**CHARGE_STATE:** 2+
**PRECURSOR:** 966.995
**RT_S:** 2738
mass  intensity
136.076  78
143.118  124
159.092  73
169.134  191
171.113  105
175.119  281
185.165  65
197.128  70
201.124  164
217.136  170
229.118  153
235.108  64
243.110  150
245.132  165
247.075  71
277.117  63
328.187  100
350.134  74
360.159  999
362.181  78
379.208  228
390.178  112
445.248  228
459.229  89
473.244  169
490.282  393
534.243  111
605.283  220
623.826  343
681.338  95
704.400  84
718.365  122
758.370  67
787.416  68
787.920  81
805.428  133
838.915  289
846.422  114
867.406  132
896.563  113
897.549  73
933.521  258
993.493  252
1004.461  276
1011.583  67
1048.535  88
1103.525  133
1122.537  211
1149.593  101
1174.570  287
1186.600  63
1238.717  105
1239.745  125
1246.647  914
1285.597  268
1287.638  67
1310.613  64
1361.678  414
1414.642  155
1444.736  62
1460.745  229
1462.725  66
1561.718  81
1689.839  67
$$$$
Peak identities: [(175.119, "y1"), (201.124, "TV internal"), (217.136, "a2"), (229.118, "DI internal"), (245.132, "b2"), (247.075, "MD internal"), (328.187, "DIV internal"), (360.159, "b3"), (445.248, "a4"), (459.229, "MDIV internal"), (473.244, "b4"), (490.282, "y4"), (623.826, "y11++"), (681.338, "y12++"), (787.416, "y14++"), (787.920, "y14++ isotope"), (805.428, "y7"), (933.521, "y8"), (1149.593, "y10"), (1246.647, "y11"), (1361.678, "y12"), (1460.745, "y13")]
Shortlist:
#1 LMDIVDPTDKTVDALMR	99%
Formula: C82H141N21O28S2
Monoisotopic mass: 1931.9696 Da
Intensity explained: 52%
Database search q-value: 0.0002
Precursor neutral mass: 1931.975 Da
Probable co-eluting peptide: AVSDFEYEFQLANMNR (2+, m/z 967.44): b2 171.113, y4 534.243, y5 605.283, y6 718.365, y7 846.422, y8 993.493, y9 1122.537, y10 1285.597, y11 1414.642, y12 1561.718

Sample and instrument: The proteins had been digested by trypsin. Analysis was carried out on Q Exactive.